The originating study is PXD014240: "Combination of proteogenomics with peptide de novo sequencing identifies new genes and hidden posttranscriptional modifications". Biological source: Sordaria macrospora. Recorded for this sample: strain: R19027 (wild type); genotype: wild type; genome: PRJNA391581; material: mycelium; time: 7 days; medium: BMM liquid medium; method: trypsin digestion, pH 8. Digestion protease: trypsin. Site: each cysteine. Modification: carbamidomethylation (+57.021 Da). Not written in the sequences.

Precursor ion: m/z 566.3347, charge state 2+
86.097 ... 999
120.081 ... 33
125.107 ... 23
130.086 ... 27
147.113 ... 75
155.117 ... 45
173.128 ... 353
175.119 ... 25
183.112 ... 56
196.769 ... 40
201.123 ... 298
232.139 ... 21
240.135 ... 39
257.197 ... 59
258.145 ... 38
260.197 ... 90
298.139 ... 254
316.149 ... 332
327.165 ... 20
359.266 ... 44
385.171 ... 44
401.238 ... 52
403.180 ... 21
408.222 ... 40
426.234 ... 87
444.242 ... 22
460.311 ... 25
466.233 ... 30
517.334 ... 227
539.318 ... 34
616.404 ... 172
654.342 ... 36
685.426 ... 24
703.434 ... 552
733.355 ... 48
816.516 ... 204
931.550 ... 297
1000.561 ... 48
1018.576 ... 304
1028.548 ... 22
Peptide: LSDLSVGTVIK 0.99
Calculated monoisotopic mass: 1130.6547 Da
Precursor error: +0.1 ppm
Explained intensity: 87%
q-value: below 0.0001
Protein: 5-oxoprolinase (SMACR_03136, A0A8S8ZXX1)
Location: 717-727
Protein's organism: Sordaria macrospora
Measured neutral mass: 1130.655 Da
Order taken from the database: none
Assigned peaks: 86.097 -> imm. L/I | 130.086 -> y1-NH3 | 147.113 -> y1 | 173.128 -> a2 | 183.112 -> b2-H2O | 201.123 -> b2 | 240.135 -> VGT-H2O internal | 258.145 -> VGT internal | 260.197 -> y2 | 298.139 -> b3-H2O | 316.149 -> b3 | 359.266 -> y3 | 403.180 -> SDLS internal | 460.311 -> y4 | 517.334 -> y5 | 616.404 -> y6 | 654.342 -> b7-H2O | 685.426 -> y7-H2O | 703.434 -> y7 | 816.516 -> y8 | 931.550 -> y9 | 1000.561 -> y10-H2O | 1018.576 -> y10